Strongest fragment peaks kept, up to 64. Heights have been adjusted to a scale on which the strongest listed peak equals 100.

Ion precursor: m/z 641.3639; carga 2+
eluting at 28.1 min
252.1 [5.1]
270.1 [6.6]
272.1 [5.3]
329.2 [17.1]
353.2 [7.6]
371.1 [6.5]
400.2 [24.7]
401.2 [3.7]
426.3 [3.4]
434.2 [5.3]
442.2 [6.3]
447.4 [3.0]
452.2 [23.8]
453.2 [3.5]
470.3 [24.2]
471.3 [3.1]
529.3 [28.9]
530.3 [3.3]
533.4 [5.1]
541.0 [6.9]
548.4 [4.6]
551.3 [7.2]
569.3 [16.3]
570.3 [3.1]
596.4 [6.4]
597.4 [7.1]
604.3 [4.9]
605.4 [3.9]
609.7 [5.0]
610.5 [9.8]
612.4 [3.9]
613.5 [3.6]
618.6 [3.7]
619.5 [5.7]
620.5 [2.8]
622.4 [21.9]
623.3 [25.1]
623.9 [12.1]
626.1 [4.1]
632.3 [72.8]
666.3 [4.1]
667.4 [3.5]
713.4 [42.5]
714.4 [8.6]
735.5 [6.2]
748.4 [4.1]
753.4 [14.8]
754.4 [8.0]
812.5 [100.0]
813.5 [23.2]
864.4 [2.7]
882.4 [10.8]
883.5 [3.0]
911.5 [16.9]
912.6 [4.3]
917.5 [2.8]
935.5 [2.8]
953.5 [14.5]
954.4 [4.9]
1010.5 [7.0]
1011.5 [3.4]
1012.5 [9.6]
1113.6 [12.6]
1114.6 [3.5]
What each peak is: b3-H2O = 252.1 | b3 = 270.1 | y2 = 272.1 | y3 = 329.2 | b4-H2O = 353.2 | b4 = 371.1 | y4 = 400.2 | y4+i = 401.2 | a5 = 442.2 | b5-H2O = 452.2 | b5 = 470.3 | b5+i = 471.3 | y5 = 529.3 | y5+i = 530.3 | b6-H2O = 551.3 | b6 = 569.3 | b6+i = 570.3 | b7-H2O = 622.4 | precursor-H2O^2 = 632.3 | y7 = 713.4 | y7+i = 714.4 | b8-H2O = 735.5 | b8 = 753.4 | b8+i = 754.4 | y8 = 812.5 | y8+i = 813.5 | b9-H2O = 864.4 | b9 = 882.4 | b9+i = 883.5 | y9 = 911.5 | y9+i = 912.6 | b10-H2O = 935.5 | b10 = 953.5 | b10+i = 954.4 | b11 = 1010.5 | b11+i = 1011.5 | y10 = 1012.5 | y11 = 1113.6 | y11+i = 1114.6
Best hit: PATTVVALEAGPR (99%)
Monoisotopic mass: 1280.7089 Da; Error: +3.4 ppm; Cleavages seen: 9 of 12; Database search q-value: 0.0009; Measured neutral mass: 1280.713 Da; Residues the ladder does not order: P1-A2, A7-L8, P12-R13

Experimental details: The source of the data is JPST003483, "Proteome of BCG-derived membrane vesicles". Sample source (organism): Mycobacterium tuberculosis variant bovis BCG. The sample: strain: BCG; material: membrane vesicles; extract: SDS-PAGE in-gel tryptic digest. Digestion enzyme: trypsin. Instrument | LTQ Orbitrap Velos Pro. Low-resolution MS/MS; allow 0.5 m/z on fragment masses.